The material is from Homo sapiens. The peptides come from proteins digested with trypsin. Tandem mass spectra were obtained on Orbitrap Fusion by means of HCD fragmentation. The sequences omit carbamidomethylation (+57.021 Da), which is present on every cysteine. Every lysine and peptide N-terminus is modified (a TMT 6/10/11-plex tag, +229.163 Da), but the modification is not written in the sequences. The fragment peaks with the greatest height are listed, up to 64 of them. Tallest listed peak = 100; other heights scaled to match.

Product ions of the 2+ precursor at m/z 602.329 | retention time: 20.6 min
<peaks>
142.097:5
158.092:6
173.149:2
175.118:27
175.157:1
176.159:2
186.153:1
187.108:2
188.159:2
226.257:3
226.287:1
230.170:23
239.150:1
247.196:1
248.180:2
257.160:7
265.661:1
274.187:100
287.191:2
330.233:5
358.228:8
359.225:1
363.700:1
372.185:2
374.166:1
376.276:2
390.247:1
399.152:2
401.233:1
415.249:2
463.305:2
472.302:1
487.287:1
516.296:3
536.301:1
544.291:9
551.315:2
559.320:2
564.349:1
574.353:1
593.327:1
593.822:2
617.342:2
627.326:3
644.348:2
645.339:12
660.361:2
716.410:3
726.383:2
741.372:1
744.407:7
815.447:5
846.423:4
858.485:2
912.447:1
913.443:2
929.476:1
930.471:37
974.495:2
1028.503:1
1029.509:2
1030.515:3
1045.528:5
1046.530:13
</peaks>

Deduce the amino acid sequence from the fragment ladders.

Charge 2+ and m/z 602.329 put the neutral mass of the precursor at 1202.643 Da.

In the y series, reading runs from the C-terminus and begins at water plus a proton (19.018):
y1 175.118: +156.100 = R
y2 274.187: +99.069 = V
y ion 559.320: +285.133 = a gap that could be E + R, or V + W
y ion 660.361: +101.041 = T
y ion 846.423: +186.062 = a gap that could be W, or A + D, or E + G
From the end of the y ladder to the whole peptide (MH+): 357.23 = Q with the terminal +229.16

b ladder (N-terminus first), start = proton (1.007):
b1 358.228: +357.221 = Q with the terminal +229.16
b2 415.249: +57.021 = G
b3 544.291: +129.042 = E
b4 645.339: +101.048 = T
b5 744.407: +99.068 = V
b6 815.447: +71.040 = A
b7 930.471: +115.024 = D
The gap from the last b ion to the whole peptide (MH+, less water) is 255.17, which corresponds to a gap that could be R + V

The matching peptide is QGETVADVR; 1202.646 Da is its calculated mass.

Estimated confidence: confident, 99%
Labelled peaks:
274.187 → y2
930.471 → b7
175.118 → y1
230.170 → cleaved tag
645.339 → b4
544.291 → b3
358.228 → b1
257.160 → y2-NH3
744.407 → b5
158.092 → y1-NH3
330.233 → a1
815.447 → b6
846.423 → y8
627.326 → b4-H2O
716.410 → a5
516.296 → a3
415.249 → b2
660.361 → y6
559.320 → y5
617.342 → a4
372.185 → y3-NH3
913.443 → b7-NH3
593.327 → prec-H2O++